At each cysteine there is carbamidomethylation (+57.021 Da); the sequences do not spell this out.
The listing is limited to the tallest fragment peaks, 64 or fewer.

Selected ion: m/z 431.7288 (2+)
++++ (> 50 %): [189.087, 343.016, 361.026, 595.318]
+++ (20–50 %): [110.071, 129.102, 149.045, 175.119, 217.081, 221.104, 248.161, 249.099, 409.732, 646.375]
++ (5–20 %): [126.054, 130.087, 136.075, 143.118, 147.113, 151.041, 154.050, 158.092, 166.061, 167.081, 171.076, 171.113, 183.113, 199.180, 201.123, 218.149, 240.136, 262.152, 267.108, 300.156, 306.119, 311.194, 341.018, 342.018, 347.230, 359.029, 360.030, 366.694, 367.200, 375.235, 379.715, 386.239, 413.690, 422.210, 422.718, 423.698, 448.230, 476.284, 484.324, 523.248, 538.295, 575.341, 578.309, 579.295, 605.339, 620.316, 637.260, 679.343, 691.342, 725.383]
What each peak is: y1 +K (147.113), y2 +T (248.161), y3 +V (347.230), y5 +VE (575.341), y6 +A (646.375), b2 +SE (217.081), y1-18 (129.102), y1-17 (130.087), a2 (189.087)
Peptide call: SEAVEVTK
Posterior probability: 99%
PTMs: none; Elemental formula: C36H63N9O15; Mass error: -1.5 ppm; Bonds covered: 5 of 7; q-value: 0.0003; Organism: Bos taurus; Residues the ladder does not order: S1-E2, V4-E5

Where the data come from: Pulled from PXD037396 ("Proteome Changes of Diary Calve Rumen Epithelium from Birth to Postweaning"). The biological source of the sample is Bos taurus. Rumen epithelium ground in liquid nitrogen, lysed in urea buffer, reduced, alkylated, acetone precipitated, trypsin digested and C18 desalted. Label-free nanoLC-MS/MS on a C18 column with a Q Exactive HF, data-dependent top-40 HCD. Sample conditions: strain: Holstein; material: rumen epithelium. Enzyme used for proteolysis: trypsin. Acquisition details: instrument Q Exactive HF, fragmentation HCD.